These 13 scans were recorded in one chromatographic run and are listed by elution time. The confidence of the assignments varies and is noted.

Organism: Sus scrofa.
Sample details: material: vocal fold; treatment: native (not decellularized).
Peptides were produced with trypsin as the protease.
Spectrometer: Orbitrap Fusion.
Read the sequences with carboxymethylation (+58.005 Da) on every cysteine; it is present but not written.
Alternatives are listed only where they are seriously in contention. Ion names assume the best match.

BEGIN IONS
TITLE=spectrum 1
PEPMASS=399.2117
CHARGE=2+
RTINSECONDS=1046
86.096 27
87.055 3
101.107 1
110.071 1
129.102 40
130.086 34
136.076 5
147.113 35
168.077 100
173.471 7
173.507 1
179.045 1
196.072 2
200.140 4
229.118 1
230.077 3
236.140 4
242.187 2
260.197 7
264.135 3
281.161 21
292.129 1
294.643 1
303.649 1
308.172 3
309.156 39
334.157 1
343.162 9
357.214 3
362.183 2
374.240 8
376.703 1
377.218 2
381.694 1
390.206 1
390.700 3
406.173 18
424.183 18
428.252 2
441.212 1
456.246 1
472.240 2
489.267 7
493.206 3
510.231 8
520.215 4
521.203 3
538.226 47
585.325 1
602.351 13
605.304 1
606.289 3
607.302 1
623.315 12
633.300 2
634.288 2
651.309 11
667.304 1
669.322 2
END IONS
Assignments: no ion series assigned
Peptide candidates: no confident match

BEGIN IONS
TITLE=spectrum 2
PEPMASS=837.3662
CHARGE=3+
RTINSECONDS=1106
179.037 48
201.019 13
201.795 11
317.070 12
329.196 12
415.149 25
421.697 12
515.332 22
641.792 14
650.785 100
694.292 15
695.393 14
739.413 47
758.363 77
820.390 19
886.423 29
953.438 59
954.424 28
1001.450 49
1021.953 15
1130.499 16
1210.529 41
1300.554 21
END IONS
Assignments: no ion series assigned
Peptide candidates: not identified

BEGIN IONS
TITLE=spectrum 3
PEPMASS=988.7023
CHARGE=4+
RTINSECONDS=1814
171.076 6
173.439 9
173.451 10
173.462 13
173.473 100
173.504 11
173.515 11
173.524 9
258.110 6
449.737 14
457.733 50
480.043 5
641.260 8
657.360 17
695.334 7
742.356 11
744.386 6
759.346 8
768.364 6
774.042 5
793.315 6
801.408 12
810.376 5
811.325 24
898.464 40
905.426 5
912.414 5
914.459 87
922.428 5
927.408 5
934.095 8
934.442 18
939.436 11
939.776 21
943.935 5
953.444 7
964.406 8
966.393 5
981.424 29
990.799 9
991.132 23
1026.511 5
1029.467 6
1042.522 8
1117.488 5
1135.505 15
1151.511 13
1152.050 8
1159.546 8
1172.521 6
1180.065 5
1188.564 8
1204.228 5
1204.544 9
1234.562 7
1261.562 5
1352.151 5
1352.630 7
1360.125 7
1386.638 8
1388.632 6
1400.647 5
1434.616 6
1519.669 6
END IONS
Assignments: no ion series assigned
Peptide candidates: not identified

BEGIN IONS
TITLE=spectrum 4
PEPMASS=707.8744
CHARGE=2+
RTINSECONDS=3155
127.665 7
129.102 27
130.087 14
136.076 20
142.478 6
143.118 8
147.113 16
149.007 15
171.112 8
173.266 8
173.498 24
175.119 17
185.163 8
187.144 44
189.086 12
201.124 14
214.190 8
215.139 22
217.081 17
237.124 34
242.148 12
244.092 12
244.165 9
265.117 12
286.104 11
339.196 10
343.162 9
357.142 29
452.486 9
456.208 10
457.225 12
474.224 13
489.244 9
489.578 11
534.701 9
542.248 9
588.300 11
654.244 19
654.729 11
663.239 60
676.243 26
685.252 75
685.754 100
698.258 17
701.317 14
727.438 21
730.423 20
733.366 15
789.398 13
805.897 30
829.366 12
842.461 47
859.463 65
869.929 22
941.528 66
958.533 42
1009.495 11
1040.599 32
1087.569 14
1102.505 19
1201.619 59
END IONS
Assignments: y1 = 147.113 | y7 = 727.438 | y8 = 842.461 | y9 = 941.528 | y10 = 1040.599 | b2 = 217.081 | b5 = 474.224 | y1-18 = 129.102 | y1-17 = 130.087 | b3-18 = 286.104 | b4-18 = 357.142 | b5-18 = 456.208 | a2 = 189.086
Peptide candidates:
1. SESAVVDGPILAEK [90%]

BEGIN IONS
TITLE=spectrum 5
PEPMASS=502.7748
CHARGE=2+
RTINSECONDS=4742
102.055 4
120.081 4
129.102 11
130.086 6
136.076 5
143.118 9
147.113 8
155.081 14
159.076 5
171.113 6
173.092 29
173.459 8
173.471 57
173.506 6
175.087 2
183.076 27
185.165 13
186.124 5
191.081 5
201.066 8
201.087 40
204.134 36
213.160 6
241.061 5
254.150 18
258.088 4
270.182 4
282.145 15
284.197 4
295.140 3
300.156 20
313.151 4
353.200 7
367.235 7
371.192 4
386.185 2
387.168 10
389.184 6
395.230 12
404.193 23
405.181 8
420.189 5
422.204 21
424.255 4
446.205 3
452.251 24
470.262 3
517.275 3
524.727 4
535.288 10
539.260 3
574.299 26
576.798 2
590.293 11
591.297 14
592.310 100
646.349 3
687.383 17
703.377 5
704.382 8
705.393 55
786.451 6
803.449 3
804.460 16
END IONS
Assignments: no ion series assigned
Peptide candidates: unassigned

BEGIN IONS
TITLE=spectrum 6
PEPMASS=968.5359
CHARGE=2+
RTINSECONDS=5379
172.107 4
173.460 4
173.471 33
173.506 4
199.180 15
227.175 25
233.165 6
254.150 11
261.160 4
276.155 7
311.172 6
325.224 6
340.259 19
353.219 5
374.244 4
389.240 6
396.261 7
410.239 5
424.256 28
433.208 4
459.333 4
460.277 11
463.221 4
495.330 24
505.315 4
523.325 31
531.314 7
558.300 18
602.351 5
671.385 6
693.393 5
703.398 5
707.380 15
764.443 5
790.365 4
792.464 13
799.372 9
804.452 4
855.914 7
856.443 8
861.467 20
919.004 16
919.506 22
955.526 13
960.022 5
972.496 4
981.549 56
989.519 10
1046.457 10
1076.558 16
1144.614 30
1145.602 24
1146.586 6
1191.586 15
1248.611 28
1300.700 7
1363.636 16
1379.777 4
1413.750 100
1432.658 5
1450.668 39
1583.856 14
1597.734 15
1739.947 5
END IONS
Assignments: no ion series assigned
Peptide candidates: unidentified

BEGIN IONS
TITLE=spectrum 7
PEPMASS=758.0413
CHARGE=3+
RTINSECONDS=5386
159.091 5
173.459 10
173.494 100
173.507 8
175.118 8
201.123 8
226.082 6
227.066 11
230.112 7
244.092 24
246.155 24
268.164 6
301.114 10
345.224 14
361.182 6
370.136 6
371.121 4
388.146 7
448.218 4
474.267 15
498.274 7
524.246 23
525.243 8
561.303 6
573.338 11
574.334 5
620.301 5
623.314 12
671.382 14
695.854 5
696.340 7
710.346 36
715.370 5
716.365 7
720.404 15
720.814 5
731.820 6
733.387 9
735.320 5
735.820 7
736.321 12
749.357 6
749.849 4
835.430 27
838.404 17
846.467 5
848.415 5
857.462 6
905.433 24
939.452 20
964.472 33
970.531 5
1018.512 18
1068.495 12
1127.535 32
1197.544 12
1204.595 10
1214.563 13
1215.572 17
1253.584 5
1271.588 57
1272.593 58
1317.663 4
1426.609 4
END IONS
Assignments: y1 = 175.118 | y2 = 246.155 | y3 = 361.182 | y4 = 524.246 | y5 = 623.314 | y6 = 710.346 | y7 = 838.404 | y8 = 939.452 | y9 = 1068.495 | y10 = 1197.544 | b6 = 620.301 | b7 = 733.387 | b8 = 846.467 | b3-18 = 268.164 | b7-18 = 715.370 | b7-17 = 716.365 | LGYN internal = 448.218
Peptide candidates:
1. ATLGYNILTQEETQSVYDAR [99%]
Looks chimeric with: DQGSYEDFVEGLR (2+), giving b2 = 244.092 | b3 = 301.114 | y3 = 345.224 | b4 = 388.146 | y4 = 474.267 | y5 = 573.338 | y6 = 720.404 | y7 = 835.430 | y8 = 964.472 | y9 = 1127.535 | y10 = 1214.563 | y11 = 1271.588

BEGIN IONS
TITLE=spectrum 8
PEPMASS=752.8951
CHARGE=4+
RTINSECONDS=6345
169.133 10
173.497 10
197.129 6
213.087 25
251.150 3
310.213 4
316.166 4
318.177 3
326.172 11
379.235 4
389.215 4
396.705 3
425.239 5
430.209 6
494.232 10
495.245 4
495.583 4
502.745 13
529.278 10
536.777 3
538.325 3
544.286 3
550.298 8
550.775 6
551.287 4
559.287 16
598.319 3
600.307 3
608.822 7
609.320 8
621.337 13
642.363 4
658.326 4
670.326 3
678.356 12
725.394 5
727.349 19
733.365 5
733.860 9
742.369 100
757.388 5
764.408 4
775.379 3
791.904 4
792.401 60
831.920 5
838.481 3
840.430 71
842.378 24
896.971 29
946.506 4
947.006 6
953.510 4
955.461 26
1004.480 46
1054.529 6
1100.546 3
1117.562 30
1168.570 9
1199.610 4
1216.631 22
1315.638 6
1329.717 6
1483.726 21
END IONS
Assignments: no ion series assigned
Peptide candidates: unknown

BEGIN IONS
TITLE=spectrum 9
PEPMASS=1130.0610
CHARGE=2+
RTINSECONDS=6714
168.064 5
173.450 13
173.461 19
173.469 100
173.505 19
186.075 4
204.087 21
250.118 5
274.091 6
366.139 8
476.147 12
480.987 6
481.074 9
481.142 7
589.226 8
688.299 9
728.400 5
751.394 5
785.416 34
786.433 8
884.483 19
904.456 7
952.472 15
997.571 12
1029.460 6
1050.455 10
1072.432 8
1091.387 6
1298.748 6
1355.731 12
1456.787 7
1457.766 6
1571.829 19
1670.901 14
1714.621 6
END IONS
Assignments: y6 = 728.400 | y7 = 785.416 | y8 = 884.483 | y9 = 997.571 | y12 = 1298.748 | y13 = 1355.731 | y14 = 1456.787 | y15 = 1571.829 | y15^2 = 786.433 | y16 = 1670.901 | b5 = 476.147 | b6 = 589.226 | b7 = 688.299
Peptide candidates:
1. GGCEAIVDTGTSLIVGPVEEVR [90%]

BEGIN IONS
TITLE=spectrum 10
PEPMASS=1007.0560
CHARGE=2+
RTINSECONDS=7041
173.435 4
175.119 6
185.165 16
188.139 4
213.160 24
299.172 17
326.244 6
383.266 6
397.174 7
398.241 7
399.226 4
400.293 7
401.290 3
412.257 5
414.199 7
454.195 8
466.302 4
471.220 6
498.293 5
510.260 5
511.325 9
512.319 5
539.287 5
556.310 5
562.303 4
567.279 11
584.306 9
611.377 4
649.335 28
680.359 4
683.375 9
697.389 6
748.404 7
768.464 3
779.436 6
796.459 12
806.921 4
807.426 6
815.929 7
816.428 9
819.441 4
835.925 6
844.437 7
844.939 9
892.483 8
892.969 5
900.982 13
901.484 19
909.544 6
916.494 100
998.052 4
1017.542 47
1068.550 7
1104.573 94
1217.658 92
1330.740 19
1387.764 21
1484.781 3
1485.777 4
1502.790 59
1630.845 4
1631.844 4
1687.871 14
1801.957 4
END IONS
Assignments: no ion series assigned
Peptide candidates: none found

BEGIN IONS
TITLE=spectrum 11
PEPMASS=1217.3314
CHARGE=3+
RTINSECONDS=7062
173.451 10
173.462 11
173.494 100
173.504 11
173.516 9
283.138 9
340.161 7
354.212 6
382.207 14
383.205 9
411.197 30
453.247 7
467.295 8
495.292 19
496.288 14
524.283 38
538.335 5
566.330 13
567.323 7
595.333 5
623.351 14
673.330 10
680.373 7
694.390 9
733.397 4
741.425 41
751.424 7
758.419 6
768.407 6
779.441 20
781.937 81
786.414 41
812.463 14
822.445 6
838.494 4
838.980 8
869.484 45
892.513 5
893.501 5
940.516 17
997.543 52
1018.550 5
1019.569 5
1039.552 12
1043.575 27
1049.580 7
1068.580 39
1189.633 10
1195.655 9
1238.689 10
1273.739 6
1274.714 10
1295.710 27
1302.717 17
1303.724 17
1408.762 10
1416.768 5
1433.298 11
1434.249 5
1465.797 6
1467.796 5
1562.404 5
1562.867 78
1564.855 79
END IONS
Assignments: no ion series assigned
Peptide candidates: unassigned

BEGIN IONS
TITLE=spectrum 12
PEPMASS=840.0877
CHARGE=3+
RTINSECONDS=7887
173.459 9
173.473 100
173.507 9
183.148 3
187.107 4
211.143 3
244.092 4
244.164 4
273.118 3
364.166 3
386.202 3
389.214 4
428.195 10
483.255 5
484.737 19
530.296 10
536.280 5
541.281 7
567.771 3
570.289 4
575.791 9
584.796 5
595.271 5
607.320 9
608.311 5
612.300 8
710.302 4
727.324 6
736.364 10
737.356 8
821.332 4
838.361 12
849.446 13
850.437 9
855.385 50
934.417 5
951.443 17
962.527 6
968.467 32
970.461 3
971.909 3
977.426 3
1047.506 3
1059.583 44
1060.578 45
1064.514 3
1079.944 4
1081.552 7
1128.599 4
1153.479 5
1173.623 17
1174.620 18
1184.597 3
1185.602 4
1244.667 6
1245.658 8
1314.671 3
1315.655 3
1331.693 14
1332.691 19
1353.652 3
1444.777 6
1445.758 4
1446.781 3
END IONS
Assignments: no ion series assigned
Peptide candidates: unassigned

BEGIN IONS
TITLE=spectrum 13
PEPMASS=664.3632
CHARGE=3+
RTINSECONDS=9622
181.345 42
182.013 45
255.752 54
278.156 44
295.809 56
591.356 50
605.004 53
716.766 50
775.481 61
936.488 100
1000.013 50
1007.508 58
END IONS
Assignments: y2 = 278.156 | y5 = 591.356 | y7 = 775.481 | y8 = 936.488 | y9 = 1007.508
Peptide candidates:
1. ITVVGVGAVGMACAISILMK [90%]